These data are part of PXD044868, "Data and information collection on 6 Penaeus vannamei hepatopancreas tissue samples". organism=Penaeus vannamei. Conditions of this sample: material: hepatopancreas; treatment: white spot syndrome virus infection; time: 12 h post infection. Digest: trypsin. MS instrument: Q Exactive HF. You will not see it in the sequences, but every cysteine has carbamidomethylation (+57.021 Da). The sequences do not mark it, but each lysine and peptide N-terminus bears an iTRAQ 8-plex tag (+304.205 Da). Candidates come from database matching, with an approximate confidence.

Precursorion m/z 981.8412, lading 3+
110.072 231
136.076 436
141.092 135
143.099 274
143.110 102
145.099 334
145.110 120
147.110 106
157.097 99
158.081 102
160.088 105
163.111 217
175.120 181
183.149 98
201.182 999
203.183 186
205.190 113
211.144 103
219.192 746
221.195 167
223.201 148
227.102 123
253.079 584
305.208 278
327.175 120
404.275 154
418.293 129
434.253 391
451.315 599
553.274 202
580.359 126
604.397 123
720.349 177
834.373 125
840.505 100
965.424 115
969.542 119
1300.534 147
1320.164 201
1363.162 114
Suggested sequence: EGGGN[Deamidated]NMYGDEIKEFLEK
Estimated probability: 0.80
Precursor neutral mass: 2942.502 Da
Peak identities: 451.315 = y1 +K, 580.359 = y2 +E, 840.505 = y4 +FL, 969.542 = y5 +E, 434.253 = b1 +E, 720.349 = b5, 834.373 = b6 +N, 965.424 = b7 +M, 1300.534 = b10 +YGD, 136.076 = imm. Y, 305.208 = tag ion